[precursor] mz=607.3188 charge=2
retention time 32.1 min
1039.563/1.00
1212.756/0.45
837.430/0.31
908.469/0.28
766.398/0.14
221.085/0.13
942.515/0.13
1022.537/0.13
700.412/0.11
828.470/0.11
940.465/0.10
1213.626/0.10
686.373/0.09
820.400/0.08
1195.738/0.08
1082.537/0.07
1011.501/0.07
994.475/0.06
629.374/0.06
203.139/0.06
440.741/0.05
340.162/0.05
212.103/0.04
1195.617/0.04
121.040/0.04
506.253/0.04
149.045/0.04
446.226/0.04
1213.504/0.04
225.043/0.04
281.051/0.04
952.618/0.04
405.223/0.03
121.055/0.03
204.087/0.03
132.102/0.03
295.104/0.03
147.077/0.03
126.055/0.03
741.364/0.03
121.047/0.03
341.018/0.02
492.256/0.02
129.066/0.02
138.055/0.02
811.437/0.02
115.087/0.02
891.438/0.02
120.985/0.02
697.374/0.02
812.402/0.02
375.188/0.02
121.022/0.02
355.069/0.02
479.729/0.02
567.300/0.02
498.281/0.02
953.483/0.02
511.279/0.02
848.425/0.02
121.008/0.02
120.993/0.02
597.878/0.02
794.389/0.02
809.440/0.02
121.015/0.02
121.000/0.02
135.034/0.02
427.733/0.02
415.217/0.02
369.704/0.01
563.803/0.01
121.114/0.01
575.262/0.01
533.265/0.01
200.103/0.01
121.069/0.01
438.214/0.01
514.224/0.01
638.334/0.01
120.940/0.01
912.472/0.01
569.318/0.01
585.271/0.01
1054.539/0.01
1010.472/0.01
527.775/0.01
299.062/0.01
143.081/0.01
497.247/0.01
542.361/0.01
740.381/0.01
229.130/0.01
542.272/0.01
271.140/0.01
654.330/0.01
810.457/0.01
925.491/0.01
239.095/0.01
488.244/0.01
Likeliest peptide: SSPNQARAQAAL 99%
Calculated monoisotopic mass: 1212.6211 Da
Error: +1.6 ppm
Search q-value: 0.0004
From protein: Polypyrimidine tract-binding protein 1 (PTBP1, P26599)
Precursor neutral mass: 1212.623 Da
Stretches of unproven order: none
Annotation:
1039.563,y10
942.515,y9
1022.537,y10-NH3
700.412,y7
828.470,y8
940.465,b9
1213.626,prec
1082.537,b11
1011.501,b10
994.475,b10-NH3
629.374,y6
203.139,y2
340.162,internal-PNQ
212.103,internal-PN
506.253,b10^2
132.102,y1
147.077,a2
741.364,b7
811.437,y8-NH3
115.087,internal-AA-CO
812.402,b8
567.300,internal-PNQAR
794.389,b8-H2O
563.803,y11^2
200.103,internal-QA
514.224,b5
638.334,internal-PNQARA
912.472,a9
1054.539,a11
143.081,internal-AA
497.247,b10-H2O^2
271.140,internal-AQA
925.491,y9-NH3

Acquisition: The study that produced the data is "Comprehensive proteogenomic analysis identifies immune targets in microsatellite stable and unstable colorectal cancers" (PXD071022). This sample is of Homo sapiens origin. Sample conditions: material: primary tumor tissue (colon); clinical group: colorectal adenocarcinoma; extract: HLA class I peptides (W6/32 immunoprecipitation). Protease treatment was omitted before the peptides were measured. Instrument | Orbitrap Ascend.